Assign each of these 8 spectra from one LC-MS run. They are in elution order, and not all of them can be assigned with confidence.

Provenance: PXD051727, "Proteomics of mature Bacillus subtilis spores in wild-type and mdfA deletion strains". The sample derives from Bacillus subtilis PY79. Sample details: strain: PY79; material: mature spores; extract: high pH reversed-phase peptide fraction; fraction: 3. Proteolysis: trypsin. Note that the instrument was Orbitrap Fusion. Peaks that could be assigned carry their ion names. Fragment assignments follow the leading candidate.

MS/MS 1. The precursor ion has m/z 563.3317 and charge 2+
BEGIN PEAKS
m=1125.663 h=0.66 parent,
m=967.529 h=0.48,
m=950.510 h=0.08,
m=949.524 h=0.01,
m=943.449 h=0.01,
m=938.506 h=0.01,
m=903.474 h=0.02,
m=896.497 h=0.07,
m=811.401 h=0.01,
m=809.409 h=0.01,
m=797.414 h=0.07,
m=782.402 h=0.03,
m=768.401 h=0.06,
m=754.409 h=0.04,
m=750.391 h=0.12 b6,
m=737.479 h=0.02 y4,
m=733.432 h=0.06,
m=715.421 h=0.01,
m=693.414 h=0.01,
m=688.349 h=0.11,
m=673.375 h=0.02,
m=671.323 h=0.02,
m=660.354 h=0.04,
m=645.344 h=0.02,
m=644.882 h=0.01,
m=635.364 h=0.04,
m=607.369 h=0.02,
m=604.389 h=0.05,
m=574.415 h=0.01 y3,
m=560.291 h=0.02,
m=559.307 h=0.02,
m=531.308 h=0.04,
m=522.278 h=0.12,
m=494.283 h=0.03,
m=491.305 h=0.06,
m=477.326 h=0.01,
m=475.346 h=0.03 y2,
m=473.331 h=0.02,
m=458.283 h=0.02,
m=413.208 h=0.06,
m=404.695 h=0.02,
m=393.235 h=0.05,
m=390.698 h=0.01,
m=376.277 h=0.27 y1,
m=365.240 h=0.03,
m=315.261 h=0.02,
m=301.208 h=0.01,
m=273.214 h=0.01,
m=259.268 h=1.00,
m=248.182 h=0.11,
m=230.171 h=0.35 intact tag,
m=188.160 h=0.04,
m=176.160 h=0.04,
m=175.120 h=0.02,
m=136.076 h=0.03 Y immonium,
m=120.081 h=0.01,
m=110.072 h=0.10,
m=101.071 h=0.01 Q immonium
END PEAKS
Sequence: M[+15.9949]QIYVVK[+229.1629]
Estimated confidence: 50%

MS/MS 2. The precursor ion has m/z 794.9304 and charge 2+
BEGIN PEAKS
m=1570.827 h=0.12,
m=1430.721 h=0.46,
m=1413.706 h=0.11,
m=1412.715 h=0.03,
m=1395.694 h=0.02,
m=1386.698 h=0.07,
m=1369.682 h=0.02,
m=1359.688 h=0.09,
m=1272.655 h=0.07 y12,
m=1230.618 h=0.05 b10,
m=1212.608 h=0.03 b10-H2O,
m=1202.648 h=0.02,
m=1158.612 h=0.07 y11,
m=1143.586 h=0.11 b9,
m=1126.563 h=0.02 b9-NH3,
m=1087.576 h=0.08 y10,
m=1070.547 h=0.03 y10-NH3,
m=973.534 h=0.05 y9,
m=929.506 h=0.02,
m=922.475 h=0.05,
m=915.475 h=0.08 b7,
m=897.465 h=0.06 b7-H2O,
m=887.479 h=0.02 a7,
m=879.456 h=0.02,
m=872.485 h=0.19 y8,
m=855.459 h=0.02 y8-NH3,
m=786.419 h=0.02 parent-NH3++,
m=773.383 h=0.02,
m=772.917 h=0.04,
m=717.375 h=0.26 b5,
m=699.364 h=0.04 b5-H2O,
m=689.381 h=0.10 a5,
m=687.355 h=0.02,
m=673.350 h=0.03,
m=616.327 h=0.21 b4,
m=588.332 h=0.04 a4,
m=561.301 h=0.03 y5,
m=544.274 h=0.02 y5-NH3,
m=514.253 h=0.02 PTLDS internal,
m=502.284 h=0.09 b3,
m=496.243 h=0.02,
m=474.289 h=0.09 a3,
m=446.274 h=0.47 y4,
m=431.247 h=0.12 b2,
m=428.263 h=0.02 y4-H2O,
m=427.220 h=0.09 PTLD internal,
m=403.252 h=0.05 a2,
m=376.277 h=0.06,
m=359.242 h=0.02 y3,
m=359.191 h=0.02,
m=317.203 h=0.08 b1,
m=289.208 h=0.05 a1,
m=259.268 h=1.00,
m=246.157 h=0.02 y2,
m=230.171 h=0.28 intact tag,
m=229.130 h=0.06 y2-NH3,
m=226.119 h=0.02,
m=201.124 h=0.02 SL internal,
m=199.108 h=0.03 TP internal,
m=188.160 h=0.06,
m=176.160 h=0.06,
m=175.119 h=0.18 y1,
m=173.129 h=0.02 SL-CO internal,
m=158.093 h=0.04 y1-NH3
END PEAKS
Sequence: [+229.1629]-SNANTPTLDSLAR
Estimated confidence: 99%
Backbone bonds with an ion: 11 of 12; Protein's organism: Bacillus subtilis; Cleavage: one end was not made by the enzyme

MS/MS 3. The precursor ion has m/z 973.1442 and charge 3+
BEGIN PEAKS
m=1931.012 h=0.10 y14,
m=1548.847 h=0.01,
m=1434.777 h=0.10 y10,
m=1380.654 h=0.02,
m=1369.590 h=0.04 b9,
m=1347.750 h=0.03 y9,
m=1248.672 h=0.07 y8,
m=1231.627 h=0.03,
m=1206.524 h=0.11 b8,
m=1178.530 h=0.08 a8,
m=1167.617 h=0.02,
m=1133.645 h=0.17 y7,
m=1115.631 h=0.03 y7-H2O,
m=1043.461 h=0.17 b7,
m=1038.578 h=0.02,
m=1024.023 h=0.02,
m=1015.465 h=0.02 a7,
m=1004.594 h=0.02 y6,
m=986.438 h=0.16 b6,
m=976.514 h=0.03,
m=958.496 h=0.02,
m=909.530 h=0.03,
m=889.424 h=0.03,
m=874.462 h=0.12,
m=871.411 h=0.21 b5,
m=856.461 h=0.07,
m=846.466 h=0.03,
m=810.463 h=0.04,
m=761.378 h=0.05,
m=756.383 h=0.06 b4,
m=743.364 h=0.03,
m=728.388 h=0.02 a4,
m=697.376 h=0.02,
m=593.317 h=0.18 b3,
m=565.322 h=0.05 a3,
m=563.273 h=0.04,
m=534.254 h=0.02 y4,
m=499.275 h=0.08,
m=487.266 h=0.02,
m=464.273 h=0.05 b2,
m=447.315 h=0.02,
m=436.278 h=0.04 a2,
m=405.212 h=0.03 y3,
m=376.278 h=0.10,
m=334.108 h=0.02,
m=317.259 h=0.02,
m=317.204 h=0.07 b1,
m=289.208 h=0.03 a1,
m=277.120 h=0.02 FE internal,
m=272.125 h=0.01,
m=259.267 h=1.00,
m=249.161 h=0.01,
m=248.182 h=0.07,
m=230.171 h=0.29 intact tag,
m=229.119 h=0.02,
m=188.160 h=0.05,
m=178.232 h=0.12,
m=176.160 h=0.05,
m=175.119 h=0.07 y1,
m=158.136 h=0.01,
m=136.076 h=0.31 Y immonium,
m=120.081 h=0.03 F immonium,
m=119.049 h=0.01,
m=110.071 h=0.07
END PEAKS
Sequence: [+229.1629]-SFEYDN[+0.9840]GYYISVDEIK[+229.1629]ETER at M+1
Estimated confidence: 90%
Backbone bonds with an ion: 17 of 19; Protein's organism: Bacillus subtilis

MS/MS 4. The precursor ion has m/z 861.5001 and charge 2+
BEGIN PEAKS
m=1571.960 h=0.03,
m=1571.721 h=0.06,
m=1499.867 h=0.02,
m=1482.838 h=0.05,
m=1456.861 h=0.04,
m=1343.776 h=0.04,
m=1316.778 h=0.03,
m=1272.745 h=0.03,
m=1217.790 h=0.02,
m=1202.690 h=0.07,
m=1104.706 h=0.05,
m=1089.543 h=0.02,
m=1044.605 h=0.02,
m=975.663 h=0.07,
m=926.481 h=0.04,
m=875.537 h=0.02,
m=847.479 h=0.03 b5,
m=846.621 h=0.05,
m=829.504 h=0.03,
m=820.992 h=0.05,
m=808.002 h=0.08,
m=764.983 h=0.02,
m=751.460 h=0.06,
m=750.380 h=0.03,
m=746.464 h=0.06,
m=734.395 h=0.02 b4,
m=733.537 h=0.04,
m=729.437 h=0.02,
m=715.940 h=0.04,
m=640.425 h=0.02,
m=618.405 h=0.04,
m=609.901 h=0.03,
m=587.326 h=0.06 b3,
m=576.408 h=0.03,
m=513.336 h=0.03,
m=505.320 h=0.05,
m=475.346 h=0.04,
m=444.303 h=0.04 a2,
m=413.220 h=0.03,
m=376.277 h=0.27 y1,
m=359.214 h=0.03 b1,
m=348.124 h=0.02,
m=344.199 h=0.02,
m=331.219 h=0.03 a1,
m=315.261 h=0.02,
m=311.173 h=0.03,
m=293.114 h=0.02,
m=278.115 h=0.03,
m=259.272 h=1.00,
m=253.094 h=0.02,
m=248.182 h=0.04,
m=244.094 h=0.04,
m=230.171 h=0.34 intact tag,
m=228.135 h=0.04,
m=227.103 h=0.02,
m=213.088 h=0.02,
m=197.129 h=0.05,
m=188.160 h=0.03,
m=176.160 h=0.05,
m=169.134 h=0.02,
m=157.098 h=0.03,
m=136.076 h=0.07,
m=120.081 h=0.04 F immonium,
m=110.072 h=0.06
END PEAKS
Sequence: [+229.1629]-ELDFLLAENAK[+229.1629] at M+1
Estimated confidence: 55%

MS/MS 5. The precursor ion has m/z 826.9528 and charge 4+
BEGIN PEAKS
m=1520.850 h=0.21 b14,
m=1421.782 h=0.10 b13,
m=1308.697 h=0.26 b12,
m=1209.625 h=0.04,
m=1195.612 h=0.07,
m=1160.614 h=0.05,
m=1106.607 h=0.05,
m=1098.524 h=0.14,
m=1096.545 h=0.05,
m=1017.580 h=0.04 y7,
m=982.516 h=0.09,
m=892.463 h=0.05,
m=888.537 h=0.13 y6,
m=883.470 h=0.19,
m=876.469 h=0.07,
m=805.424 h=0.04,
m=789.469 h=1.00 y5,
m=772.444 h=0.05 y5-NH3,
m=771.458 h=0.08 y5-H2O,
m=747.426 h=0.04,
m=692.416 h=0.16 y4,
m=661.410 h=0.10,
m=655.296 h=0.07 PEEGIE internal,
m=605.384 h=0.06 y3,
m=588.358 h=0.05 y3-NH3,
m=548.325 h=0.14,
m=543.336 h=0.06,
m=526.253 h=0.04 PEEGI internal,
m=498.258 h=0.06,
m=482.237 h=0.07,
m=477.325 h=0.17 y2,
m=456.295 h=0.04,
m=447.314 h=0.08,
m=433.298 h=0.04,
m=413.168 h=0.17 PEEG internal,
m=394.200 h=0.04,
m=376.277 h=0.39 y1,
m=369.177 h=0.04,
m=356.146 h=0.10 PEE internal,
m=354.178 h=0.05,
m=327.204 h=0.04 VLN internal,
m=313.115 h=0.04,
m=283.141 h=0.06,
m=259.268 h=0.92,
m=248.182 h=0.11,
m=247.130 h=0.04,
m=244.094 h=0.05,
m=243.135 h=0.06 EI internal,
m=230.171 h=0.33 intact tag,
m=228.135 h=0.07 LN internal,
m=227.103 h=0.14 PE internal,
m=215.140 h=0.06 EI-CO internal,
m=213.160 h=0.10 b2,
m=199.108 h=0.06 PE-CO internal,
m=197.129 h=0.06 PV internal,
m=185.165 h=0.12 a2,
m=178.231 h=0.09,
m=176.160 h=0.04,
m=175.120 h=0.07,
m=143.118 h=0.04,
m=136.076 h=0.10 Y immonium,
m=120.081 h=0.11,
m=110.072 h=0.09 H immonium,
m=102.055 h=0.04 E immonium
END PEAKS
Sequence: LVLNVGYSHPVEIVPEEGIEIEVPSQTK[+229.1629]
Estimated confidence: 90%
Backbone bonds with an ion: 11 of 27; Protein's organism: Bacillus subtilis

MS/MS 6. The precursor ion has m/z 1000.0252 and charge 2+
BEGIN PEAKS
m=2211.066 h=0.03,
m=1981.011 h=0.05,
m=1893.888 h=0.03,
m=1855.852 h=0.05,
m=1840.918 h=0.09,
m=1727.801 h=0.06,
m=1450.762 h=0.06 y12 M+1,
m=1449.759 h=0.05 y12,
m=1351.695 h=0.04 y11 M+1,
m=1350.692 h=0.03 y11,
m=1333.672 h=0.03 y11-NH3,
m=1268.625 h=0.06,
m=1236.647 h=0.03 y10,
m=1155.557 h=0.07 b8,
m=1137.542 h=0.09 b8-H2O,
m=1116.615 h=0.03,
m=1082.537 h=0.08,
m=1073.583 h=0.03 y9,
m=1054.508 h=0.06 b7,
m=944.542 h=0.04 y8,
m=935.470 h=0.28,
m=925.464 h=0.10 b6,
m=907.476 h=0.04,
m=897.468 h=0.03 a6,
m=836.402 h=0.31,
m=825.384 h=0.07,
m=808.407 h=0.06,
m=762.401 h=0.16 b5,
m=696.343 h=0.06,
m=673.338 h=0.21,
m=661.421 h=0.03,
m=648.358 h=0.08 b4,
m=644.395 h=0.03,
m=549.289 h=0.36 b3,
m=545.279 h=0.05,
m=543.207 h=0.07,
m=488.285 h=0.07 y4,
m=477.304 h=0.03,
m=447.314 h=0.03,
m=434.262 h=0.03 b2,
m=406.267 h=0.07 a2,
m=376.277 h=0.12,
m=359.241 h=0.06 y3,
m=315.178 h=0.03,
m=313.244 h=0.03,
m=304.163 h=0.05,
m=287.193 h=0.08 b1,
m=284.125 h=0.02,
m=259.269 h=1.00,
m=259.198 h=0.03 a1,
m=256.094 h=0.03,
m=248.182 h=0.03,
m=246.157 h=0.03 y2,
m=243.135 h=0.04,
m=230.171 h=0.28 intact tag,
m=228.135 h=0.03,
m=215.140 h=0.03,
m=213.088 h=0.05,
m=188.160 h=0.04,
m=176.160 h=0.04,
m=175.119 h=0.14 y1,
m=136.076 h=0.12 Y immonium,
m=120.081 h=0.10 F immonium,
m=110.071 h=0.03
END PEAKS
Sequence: [+229.1629]-GFDVNYETLIEEIAR at M+1
Estimated confidence: 99%
Backbone bonds with an ion: 12 of 14; Protein's organism: Bacillus subtilis

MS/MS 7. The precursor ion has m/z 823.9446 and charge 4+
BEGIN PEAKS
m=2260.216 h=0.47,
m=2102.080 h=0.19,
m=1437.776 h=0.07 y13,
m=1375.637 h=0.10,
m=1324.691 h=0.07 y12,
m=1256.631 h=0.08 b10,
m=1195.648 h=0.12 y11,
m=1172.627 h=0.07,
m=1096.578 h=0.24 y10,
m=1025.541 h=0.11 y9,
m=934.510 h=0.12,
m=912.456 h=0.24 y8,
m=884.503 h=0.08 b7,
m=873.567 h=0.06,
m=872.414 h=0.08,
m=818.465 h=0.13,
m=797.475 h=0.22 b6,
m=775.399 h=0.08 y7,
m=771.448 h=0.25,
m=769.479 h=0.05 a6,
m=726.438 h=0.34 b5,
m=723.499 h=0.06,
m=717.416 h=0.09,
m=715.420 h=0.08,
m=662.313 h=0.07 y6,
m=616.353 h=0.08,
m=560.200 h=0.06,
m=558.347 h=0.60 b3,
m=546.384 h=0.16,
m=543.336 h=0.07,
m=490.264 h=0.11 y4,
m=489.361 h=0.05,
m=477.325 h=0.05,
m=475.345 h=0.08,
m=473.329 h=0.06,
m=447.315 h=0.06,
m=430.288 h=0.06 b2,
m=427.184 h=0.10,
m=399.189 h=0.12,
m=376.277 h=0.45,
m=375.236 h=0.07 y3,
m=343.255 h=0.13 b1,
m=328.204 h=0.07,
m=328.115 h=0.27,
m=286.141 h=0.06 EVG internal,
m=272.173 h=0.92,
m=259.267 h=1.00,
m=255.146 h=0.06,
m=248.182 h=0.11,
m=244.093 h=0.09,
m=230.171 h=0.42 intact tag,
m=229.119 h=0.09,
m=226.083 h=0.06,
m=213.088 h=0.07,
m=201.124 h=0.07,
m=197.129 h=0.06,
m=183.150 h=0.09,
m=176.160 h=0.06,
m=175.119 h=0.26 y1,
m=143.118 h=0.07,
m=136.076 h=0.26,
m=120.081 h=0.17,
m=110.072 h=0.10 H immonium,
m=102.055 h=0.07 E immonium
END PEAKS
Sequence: [+229.1629]-ISQPAASENEVGIDLTLEVALHLGDDTVR at M+1
Estimated confidence: 90%
Backbone bonds with an ion: 18 of 28; Protein's organism: Bacillus subtilis

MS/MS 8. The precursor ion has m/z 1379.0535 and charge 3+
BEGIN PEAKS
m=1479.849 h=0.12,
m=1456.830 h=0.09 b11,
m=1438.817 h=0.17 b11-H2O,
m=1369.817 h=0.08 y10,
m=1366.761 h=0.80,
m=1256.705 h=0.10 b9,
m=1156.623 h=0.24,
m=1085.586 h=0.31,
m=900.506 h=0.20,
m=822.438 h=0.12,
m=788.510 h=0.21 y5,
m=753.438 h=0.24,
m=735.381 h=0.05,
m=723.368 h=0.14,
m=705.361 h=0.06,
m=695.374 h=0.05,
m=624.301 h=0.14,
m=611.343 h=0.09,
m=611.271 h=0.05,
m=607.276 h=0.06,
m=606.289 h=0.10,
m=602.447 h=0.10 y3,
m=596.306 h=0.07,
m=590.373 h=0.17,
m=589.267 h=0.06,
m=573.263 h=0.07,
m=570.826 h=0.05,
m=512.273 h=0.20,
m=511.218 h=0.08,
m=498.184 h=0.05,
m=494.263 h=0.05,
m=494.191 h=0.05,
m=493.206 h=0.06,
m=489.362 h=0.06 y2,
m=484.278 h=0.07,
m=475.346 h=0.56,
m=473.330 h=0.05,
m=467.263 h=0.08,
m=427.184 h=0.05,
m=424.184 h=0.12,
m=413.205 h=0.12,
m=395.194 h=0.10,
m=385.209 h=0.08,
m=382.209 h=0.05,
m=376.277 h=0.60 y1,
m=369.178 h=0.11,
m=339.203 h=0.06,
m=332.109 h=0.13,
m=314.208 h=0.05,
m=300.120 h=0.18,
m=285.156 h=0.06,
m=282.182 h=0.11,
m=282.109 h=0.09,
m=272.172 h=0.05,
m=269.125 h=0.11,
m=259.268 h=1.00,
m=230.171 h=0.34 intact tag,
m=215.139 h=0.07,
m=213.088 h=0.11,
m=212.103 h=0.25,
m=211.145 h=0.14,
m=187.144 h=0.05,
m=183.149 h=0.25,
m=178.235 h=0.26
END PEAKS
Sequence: [+229.1629]-EALRDDTILVTVM[+15.9949]YGN[+0.9840]N[+0.9840]EVGTVQPIEEIGELLK[+229.1629]
Estimated confidence: 25%
Other contenders: [+229.1629]-EALRDDTILVTVM[+15.9949]YGNN[+0.9840]EVGTVQPIEEIGELLK[+229.1629] at M+1 (10%); [+229.1629]-EALRDDTILVTVM[+15.9949]YGN[+0.9840]NEVGTVQPIEEIGELLK[+229.1629] at M+1 (10%)
The extra dalton could be deamidation or an isotope peak.